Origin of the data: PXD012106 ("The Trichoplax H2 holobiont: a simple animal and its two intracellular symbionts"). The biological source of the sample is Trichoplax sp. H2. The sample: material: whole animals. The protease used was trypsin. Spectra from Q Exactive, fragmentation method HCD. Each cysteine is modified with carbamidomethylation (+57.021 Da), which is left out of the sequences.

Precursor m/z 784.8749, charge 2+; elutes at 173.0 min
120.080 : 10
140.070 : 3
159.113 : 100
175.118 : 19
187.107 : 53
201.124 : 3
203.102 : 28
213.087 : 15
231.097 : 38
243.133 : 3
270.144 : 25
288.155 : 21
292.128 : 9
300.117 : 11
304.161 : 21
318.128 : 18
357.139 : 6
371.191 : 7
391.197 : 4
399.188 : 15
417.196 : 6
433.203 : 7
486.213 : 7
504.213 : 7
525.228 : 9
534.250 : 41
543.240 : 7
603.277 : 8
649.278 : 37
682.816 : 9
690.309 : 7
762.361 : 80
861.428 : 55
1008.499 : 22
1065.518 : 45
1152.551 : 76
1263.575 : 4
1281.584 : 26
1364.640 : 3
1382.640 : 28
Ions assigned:
- 175.118: y1 +R
- 304.161: y2 +E
- 433.203: y3 +E
- 534.250: y4 +T
- 649.278: y5 +D
- 762.361: y6 +L
- 861.428: y7 +V
- 1008.499: y8 +F
- 1065.518: y9 +G
- 1152.551: y10 +S
- 1281.584: y11 +E
- 1382.640: y12 +T
- 187.107: b2 +SV
- 288.155: b3 +T
- 417.196: b4 +E
- 1263.575: y11-H2O
- 1364.640: y12-H2O
- 682.816: y12-H2O 2+
- 270.144: b3-H2O
- 399.188: b4-H2O
- 486.213: b5-H2O
- 543.240: b6-H2O
- 690.309: b7-H2O
- 159.113: a2
- 201.124: VT internal
- 203.102: TE-CO internal
- 213.087: TE-H2O internal
- 231.097: TE internal
- 292.128: SGF internal
- 300.117: TES-H2O internal
- 318.128: TES internal
- 391.197: SGFV internal
- 120.080: imm(F)
Interpretation: SVTESGFVLDTEER
Match confidence: high, 99%
Not ruled out: none in contention
Modifications: none
Formula: C66H105N17O27
Calculated monoisotopic mass: 1567.7366 Da
Cleavages seen: 12 of 13
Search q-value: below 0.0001
Protein match: 14-3-3 domain-containing protein (TRIADDRAFT_63361, B3S468)
Residues: 29-42
Observed mass: 1567.735 Da
Order not fixed by the main ion series: S1-V2